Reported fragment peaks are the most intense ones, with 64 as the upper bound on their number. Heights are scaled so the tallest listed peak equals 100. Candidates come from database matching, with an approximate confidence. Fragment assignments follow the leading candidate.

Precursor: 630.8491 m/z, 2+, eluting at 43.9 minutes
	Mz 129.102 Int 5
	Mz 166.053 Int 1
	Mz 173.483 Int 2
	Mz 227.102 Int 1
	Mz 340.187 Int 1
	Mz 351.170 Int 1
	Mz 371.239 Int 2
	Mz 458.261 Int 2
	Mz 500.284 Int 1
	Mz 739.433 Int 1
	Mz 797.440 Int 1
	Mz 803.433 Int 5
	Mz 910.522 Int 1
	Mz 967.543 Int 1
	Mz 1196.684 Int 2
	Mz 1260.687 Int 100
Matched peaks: 166.053 (y1), 351.170 (y3), 803.433 (y7), 458.261 (b4), 797.440 (b7), 910.522 (b8), 967.543 (b9), 739.433 (y7-CH4SO), 1260.687 (prec)
Candidate: KTIDPELLGKM[Oxidation]
Confidence in the match: fairly confident, 90%
Formula: C55H97N13O18S | Bonds covered: 5 of 10 | Source protein: N-acetylglucosamine-6-sulfatase (GNS, P15586) | Measured neutral mass: 1259.684 Da

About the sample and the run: Taxonomy: Homo sapiens. Sample details: run type: fraction series; strain: SK-N-MC expressing HLA-A*02:01; material: cells; health: Ewing sarcoma; treatment: untreated; extract: HLA class I peptides (bb7.2 immunoprecipitation); fraction: 2. No protease step here; the peptides were measured undigested. Instrument of acquisition: Orbitrap Fusion.